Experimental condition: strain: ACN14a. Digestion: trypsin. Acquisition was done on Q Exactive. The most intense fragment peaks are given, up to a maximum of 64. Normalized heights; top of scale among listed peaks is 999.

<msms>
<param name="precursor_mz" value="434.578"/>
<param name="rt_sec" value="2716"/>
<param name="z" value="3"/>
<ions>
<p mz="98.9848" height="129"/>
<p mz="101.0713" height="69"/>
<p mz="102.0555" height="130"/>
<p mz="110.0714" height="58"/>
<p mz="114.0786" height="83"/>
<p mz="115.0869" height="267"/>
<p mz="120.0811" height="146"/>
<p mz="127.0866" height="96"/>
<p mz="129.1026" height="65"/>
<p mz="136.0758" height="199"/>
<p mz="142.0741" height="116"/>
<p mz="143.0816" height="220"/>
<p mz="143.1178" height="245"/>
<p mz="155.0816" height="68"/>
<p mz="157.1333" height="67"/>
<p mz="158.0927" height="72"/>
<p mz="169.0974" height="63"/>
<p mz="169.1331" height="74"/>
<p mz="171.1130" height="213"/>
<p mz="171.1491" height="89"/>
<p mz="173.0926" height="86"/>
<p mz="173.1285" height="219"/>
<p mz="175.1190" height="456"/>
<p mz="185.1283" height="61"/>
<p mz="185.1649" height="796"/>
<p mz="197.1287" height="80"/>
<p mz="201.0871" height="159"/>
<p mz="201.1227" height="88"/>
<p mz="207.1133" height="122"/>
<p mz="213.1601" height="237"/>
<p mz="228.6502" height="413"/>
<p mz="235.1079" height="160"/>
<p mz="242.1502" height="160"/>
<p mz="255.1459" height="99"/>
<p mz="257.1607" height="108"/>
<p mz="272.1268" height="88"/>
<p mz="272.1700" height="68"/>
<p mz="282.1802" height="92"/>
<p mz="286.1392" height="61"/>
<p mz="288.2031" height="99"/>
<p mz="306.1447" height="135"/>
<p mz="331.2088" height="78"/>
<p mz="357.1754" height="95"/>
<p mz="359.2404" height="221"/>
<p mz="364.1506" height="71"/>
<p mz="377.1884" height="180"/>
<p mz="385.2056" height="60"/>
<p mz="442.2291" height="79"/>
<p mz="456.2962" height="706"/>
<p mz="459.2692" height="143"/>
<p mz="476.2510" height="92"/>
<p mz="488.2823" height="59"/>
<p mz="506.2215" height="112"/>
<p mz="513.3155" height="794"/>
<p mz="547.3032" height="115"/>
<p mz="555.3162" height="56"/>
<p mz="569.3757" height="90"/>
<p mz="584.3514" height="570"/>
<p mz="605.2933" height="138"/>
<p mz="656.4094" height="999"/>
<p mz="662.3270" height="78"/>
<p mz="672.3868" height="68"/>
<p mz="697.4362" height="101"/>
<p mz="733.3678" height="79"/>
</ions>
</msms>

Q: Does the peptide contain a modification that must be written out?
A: Modifications to report: none.

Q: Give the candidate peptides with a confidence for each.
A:
* VAAYAELAGPALR, probability 0.99

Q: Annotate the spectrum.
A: y5 = 513.3155 | y4 = 456.2962 | y6 = 584.3514 | y1 = 175.1190 | y4++ = 228.6502 | internal AA-CO = 115.0869 | a2 = 143.1178 | y3 = 359.2404 | internal AA = 143.0816 | b2 = 171.1130 | imm(Y) = 136.0758 | internal AY = 235.1079 | b3 = 242.1502 | internal AE = 201.0871 | b6 = 605.2933 | internal AAY = 306.1447 | imm(E) = 102.0555 | internal AY-CO = 207.1133 | y5++ = 257.1607 | y7 = 697.4362 | y2 = 288.2031 | internal GP-CO = 127.0866 | b5 = 476.2510 | internal PAL = 282.1802 | internal AE-CO = 173.0926 | y1-NH3 = 158.0927 | internal YAE = 364.1506 | internal GP = 155.0816 | internal LA-CO = 157.1333 | internal PA = 169.0974 | internal LA = 185.1283 | internal AELA = 385.2056

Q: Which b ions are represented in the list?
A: b2, b3, b5 and b6.

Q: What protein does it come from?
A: DUF1330 domain-containing protein (FRAAL1385, Q0RQX9), residues 18 to 30.

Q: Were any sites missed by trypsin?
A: It has none.